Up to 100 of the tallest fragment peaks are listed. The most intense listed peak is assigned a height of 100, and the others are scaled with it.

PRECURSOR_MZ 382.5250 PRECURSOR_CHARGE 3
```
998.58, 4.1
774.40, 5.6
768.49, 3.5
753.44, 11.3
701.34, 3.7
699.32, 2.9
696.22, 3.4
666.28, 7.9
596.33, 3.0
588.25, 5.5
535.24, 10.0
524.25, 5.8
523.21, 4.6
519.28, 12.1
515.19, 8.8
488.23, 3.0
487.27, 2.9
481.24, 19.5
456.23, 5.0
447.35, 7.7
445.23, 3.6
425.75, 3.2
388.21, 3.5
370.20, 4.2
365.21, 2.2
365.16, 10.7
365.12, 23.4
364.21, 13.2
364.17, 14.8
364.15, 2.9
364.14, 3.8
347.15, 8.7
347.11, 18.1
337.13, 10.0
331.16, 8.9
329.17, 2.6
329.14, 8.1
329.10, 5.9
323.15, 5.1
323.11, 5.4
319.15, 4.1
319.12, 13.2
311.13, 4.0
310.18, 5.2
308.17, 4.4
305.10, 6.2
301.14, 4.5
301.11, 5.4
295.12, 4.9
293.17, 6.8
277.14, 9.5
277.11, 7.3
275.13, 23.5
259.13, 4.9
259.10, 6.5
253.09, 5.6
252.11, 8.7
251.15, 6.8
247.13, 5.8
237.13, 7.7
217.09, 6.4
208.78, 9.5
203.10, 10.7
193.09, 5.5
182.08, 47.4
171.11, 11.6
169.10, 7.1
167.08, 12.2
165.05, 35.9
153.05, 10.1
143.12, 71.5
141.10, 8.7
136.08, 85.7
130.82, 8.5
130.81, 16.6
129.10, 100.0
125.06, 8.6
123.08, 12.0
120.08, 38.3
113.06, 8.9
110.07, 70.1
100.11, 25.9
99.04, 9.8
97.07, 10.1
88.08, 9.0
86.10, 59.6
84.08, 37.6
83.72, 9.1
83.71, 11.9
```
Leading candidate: AVHHLM[Oxidation]MKY (confidence 0.60) or AVHHLMM[Oxidation]KY (confidence 0.40)
Neutral mass: 1144.553 Da
Peaks accounted for (top candidate): imm(K-NH3) (84.08), imm(L/I) (86.10), imm(H) (110.07), imm(Y) (136.08), a2 (143.12), b2 (171.11), y1 (182.08), b3 (308.17), y2 (310.18), internal HHL (388.21), b4 (445.23), y7-CH4SO²⁺ (456.23), y7²⁺ (488.23), y4-CH4SO (524.25), internal HHLM[Oxidation] (535.24), y4 (588.25), y5 (701.34), y6-CH4SO (774.40)

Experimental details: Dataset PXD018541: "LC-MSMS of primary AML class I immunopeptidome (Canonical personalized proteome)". Sample from Homo sapiens. Experimental condition: material: leukemic blasts; clinical group: acute myeloid leukemia; extract: MHC class I peptides. Enzyme: none (no digestion step). These spectra were measured on Q Exactive HF.